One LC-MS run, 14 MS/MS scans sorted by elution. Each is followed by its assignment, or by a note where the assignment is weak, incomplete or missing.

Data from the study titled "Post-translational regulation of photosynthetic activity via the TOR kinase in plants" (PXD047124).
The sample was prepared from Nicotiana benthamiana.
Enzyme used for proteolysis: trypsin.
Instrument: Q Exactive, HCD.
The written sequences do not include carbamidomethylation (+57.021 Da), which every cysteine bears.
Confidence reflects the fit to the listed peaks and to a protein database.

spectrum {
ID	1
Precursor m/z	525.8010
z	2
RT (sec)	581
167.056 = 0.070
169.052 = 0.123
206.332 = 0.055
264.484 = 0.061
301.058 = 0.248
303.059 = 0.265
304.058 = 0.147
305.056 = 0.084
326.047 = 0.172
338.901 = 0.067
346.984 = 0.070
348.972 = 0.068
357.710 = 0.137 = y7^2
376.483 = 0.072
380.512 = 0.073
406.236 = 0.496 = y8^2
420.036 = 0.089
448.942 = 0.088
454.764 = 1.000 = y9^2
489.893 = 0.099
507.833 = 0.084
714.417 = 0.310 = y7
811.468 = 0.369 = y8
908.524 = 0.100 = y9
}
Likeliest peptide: AAPPPSSKPAK
Estimated confidence: 90%

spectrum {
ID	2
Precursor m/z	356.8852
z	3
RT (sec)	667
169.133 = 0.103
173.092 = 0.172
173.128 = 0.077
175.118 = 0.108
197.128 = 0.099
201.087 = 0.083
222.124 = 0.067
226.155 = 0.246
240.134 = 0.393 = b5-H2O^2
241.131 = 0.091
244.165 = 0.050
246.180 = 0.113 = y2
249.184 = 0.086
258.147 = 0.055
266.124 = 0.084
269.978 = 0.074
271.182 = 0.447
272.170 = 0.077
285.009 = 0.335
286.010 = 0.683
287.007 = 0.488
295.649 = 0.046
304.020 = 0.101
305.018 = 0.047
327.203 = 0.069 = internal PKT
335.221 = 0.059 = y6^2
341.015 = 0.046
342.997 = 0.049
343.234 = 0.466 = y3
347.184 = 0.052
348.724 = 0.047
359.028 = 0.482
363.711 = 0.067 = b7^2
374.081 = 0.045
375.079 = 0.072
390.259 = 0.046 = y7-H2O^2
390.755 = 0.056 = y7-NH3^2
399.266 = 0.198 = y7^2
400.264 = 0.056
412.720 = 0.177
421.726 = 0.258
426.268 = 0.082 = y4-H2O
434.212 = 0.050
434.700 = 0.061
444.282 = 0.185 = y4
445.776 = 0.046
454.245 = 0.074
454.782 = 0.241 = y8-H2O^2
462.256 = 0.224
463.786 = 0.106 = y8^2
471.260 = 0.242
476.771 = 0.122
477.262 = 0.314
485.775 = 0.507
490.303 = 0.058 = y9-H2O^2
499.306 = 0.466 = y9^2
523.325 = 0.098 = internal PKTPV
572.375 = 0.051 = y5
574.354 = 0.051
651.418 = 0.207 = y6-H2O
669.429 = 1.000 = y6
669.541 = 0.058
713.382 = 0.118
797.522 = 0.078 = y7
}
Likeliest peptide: AAEKPKTPVK
Estimated confidence: 99%

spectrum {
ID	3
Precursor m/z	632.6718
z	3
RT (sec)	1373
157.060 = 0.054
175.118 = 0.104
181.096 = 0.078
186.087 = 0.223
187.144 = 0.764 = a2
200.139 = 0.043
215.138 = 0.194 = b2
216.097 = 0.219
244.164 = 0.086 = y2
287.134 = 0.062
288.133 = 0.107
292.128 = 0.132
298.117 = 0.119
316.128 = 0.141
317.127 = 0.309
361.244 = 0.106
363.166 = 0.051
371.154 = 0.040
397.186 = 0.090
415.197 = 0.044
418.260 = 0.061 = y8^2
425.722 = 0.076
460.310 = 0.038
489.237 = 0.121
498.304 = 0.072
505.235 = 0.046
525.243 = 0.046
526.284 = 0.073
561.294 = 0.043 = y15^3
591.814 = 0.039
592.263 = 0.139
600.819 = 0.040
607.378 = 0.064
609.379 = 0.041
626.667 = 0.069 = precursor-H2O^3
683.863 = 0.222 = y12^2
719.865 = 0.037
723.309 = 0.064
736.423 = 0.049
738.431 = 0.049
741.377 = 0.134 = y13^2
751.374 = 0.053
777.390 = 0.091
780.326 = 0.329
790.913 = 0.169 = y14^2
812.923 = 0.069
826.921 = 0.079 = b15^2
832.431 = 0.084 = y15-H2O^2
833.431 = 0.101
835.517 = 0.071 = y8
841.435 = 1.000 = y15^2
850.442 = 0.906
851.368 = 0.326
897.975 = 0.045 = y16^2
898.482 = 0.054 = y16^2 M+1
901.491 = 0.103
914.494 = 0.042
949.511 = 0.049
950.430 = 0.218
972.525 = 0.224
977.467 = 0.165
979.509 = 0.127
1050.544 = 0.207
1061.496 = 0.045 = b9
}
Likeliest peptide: TLTVDMRDEPGARPIPK
Estimated confidence: 90%

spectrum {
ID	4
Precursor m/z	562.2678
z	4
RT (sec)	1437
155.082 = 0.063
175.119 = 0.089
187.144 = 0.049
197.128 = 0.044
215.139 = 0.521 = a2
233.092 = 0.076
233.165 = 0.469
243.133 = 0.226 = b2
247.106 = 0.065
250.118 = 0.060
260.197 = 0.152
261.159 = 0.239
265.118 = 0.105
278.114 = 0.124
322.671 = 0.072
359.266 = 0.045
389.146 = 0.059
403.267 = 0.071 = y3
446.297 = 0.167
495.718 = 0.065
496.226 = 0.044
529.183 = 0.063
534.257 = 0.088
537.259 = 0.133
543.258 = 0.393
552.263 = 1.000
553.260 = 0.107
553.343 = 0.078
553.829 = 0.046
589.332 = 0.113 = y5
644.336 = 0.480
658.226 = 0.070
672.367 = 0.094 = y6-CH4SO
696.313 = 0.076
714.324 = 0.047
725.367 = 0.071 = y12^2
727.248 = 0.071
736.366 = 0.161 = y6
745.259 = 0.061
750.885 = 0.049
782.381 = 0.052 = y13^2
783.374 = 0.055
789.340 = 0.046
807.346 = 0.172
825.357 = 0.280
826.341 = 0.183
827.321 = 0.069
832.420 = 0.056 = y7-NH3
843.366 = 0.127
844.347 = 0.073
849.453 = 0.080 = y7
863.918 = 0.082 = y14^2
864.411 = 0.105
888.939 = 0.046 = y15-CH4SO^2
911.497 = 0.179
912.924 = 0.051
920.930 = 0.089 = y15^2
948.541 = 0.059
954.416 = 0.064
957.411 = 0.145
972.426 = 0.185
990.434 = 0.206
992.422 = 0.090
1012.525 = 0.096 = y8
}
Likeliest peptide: LEYNYNSHNVYIM(ox)ADKQK
Estimated confidence: 99%

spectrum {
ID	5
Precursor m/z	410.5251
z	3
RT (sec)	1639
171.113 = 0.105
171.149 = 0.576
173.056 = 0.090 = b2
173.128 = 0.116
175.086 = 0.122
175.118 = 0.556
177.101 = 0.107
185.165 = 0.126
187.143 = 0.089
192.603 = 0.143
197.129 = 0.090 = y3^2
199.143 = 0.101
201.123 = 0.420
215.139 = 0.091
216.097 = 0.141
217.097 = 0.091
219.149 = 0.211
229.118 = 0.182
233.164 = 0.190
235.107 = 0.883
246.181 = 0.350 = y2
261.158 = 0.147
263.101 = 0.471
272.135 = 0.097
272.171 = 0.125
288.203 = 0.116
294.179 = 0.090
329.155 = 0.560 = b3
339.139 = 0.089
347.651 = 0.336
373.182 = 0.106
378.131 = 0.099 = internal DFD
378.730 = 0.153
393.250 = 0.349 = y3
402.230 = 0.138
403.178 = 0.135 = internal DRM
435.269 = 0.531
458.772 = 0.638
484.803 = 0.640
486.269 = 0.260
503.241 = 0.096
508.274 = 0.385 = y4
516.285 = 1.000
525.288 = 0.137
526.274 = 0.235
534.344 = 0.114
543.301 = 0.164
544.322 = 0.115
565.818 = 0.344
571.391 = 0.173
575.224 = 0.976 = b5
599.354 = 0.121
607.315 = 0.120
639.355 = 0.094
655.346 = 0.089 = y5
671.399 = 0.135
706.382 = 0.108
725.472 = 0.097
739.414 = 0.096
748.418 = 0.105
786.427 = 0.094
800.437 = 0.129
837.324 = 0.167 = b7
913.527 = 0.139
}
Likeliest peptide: GDRMDFDFVK
Estimated confidence: 99%

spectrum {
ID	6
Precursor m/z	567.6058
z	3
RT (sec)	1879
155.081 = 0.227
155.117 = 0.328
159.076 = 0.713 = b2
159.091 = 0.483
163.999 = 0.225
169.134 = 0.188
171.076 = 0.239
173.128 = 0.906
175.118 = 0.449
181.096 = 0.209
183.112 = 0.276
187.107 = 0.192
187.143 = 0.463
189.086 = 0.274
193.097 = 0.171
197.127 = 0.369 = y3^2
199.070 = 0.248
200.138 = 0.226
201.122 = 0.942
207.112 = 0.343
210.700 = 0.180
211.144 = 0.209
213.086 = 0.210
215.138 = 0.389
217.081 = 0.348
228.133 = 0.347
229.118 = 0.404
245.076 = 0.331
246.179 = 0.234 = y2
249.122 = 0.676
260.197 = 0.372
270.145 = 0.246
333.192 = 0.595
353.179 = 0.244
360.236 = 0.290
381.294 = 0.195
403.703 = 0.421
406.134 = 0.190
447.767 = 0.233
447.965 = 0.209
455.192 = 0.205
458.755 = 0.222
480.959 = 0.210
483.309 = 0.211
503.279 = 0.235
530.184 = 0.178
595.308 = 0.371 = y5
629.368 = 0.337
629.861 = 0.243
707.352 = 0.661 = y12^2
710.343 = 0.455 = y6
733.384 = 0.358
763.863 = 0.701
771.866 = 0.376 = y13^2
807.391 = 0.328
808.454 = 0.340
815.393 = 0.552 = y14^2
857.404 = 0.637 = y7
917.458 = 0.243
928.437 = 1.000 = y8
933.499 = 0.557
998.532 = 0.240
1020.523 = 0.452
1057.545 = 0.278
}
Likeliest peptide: ASEDELKAFDSDFVK
Estimated confidence: 99%

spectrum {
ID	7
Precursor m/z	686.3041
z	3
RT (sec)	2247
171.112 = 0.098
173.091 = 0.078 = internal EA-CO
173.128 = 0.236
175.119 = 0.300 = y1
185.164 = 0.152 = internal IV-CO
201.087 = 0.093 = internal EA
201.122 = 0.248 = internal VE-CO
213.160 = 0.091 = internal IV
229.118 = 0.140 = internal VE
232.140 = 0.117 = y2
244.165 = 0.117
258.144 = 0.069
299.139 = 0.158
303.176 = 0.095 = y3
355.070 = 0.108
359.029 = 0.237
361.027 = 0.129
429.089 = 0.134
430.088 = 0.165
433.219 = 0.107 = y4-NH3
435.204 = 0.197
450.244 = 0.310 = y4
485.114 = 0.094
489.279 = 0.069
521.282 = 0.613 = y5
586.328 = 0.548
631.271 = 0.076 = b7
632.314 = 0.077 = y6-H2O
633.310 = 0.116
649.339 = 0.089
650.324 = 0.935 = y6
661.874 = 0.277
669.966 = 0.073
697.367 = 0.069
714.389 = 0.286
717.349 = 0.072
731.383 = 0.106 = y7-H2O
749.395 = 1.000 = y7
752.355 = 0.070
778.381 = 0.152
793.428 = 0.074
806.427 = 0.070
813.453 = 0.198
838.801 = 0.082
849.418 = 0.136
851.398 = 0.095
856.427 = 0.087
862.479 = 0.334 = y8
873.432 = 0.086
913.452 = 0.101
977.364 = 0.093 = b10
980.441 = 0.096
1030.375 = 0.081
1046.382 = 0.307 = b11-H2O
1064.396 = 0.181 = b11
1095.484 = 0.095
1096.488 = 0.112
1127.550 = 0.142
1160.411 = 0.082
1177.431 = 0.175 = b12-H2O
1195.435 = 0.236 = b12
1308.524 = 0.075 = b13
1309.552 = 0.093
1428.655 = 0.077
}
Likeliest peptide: VGDASNSCEGSMIVEAFAGR
Estimated confidence: 99%

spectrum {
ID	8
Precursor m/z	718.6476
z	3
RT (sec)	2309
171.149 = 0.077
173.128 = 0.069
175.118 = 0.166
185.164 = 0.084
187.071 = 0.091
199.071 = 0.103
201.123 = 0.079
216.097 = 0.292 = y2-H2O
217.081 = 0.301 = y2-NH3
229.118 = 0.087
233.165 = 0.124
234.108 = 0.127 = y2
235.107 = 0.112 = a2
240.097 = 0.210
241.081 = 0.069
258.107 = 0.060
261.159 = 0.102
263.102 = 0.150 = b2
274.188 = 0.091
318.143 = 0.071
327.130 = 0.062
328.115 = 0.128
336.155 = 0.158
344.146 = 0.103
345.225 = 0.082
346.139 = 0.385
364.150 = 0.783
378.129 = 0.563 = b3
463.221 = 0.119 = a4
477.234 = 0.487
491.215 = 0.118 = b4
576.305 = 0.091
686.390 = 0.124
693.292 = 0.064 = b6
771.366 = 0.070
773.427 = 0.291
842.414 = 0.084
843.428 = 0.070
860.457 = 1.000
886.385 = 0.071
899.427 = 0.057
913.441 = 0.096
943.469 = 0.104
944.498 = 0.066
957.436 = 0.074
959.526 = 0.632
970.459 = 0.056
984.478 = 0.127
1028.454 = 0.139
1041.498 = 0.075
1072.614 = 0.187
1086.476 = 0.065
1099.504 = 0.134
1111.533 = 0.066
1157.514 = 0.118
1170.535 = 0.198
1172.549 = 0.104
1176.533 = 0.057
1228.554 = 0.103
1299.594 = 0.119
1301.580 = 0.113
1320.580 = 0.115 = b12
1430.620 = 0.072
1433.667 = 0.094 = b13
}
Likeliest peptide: FDDLMAAAAERELGDGEEQS
Estimated confidence: 90%

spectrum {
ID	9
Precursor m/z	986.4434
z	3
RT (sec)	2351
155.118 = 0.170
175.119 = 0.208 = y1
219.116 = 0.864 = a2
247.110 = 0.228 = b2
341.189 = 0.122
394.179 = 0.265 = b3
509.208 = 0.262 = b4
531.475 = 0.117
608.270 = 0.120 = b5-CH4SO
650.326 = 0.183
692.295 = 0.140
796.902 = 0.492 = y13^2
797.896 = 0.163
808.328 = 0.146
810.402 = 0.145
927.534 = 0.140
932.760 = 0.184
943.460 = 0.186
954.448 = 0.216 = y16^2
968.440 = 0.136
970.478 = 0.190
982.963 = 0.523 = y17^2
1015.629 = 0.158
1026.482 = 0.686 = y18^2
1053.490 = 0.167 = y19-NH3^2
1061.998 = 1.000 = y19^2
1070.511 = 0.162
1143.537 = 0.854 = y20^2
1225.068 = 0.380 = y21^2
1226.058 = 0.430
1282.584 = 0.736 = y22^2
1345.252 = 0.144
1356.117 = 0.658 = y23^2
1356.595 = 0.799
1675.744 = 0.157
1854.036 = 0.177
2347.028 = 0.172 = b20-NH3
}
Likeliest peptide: M(ox)VFDYYASGAEDQWTLAENRNAFSR
Estimated confidence: 90%

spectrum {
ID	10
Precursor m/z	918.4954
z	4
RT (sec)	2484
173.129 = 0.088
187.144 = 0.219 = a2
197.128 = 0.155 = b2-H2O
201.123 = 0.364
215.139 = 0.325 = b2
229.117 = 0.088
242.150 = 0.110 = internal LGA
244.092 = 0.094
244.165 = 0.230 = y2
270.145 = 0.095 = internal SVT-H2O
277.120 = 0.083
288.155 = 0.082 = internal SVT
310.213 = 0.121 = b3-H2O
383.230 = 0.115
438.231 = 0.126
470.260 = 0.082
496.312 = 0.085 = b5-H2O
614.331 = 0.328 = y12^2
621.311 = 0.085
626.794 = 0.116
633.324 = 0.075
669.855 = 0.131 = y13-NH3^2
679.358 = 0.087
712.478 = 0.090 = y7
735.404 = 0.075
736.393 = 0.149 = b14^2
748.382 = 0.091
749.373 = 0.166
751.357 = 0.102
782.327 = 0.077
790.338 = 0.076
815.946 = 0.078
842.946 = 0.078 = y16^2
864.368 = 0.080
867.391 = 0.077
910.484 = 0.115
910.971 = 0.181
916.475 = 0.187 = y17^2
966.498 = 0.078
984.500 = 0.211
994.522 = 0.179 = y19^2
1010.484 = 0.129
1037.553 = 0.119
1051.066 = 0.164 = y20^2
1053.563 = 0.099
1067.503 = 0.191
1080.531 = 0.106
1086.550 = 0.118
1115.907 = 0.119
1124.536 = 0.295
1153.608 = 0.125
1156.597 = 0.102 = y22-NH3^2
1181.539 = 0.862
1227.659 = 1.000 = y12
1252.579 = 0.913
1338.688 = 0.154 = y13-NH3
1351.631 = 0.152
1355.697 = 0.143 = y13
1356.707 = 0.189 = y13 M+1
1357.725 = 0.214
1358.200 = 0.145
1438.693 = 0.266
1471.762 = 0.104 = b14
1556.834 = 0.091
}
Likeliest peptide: ITLSVTQSKPETGEVIGVFESIQPSDTDLGAKVPK
Estimated confidence: 75%
Other possibilities: ITLSVTQSKPQTGEVIGVFESIQPSDTDLGAKVPK selected as M+1 15%

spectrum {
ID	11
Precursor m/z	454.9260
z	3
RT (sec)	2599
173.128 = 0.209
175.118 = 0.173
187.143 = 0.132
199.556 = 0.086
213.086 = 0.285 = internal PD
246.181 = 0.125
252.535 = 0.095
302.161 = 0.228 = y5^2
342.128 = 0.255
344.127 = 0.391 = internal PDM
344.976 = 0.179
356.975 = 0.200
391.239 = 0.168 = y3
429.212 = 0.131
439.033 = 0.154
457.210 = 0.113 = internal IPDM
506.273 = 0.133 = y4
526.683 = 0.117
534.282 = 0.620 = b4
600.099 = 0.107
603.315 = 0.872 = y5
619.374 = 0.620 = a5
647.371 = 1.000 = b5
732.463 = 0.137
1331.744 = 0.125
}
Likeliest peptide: VRFMIIPDMLK
Estimated confidence: 99%

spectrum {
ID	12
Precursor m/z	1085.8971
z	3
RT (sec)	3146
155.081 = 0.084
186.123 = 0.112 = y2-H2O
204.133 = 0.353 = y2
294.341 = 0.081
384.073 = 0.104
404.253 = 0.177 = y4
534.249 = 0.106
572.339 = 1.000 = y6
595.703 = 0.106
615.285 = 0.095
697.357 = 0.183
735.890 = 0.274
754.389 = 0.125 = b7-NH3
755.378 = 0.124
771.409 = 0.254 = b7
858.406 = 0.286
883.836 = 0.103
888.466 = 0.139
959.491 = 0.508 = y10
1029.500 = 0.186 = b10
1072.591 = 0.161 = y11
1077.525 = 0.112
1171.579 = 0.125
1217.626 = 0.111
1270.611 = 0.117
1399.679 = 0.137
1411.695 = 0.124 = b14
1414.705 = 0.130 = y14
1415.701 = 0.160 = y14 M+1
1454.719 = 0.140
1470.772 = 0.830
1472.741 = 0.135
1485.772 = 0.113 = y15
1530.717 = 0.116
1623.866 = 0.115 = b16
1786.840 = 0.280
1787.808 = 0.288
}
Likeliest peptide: FGIPENLGNSPVSVLVFANNNLGGCIPASIGK
Estimated confidence: 90%

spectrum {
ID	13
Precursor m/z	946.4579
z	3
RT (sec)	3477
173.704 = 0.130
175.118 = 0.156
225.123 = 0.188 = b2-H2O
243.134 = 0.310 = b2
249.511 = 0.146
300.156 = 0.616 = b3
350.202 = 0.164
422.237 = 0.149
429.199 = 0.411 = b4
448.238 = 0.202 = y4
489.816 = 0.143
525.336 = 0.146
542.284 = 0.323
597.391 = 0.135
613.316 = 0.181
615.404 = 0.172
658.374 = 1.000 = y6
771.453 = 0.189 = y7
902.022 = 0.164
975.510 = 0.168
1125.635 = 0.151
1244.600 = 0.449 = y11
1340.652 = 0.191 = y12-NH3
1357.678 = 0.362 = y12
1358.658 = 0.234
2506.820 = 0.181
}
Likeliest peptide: (ac)-SLGEVACTYACLILNDEDIPITAEK
Estimated confidence: 90%

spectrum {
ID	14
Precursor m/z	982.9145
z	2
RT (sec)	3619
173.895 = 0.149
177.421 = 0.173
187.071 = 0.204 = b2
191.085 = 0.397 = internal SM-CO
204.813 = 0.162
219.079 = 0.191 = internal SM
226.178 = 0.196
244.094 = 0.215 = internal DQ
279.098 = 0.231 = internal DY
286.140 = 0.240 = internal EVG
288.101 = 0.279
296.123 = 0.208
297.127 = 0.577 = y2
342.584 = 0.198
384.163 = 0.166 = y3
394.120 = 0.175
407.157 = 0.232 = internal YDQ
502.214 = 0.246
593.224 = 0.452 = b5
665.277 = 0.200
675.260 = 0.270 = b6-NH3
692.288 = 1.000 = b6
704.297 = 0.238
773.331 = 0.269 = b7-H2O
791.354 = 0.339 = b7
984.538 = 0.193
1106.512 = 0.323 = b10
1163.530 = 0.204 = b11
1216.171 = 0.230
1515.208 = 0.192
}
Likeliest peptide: ADYDQVVSEVGEMASSMF
Estimated confidence: 90%